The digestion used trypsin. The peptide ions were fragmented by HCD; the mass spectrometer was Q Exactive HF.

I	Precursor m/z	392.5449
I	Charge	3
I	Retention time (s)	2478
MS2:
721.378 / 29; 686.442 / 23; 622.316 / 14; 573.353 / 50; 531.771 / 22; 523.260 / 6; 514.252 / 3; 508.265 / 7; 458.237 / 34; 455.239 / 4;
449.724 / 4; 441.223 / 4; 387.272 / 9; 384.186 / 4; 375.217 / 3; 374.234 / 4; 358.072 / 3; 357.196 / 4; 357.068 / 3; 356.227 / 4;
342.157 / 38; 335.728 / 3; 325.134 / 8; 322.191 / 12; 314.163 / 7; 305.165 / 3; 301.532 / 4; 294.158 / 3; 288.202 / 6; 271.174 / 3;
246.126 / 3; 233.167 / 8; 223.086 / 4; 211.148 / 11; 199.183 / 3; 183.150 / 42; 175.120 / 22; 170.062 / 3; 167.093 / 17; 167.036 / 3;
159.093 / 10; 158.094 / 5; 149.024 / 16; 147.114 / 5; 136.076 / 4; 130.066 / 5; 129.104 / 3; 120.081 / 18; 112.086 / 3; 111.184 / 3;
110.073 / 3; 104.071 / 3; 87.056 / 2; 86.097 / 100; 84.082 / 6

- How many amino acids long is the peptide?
  Number of residues: 8.

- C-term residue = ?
  The residue is arginine (R).

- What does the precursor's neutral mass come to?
  Neutral mass = 3 × (m/z − 1.00728) = 1174.613 Da.

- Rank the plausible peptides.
  IFH(cam)VNWFR
Certainty: 0.90

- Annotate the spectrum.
  imm. L/I (86.097); imm. N (87.056); imm. H (110.073); imm. R-NH3 (112.086); imm. F (120.081); y1-NH3 (158.094); imm. W (159.093); y1 (175.120); a2 (233.167); y3-NH3++ (246.126); internal H(cam)V (294.158); y2-NH3 (305.165); internal FH(cam)-CO (314.163); y2 (322.191); internal FH(cam) (342.157); y6-NH3++ (449.724); b3 (455.239); y6++ (458.237); y3 (508.265); y7-NH3++ (523.260); y7++ (531.771); y4 (622.316); y5 (721.378)

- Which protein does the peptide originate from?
  Phosphoenolpyruvate carboxykinase, cytosolic [GTP] (PCK1, P35558), residues 511 to 518 (other genes whose proteins hold it: 1).

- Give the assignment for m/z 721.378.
  m/z 721.378 = y5; the last 5 residues (VNWFR), charge 1+.

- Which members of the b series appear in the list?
  b3.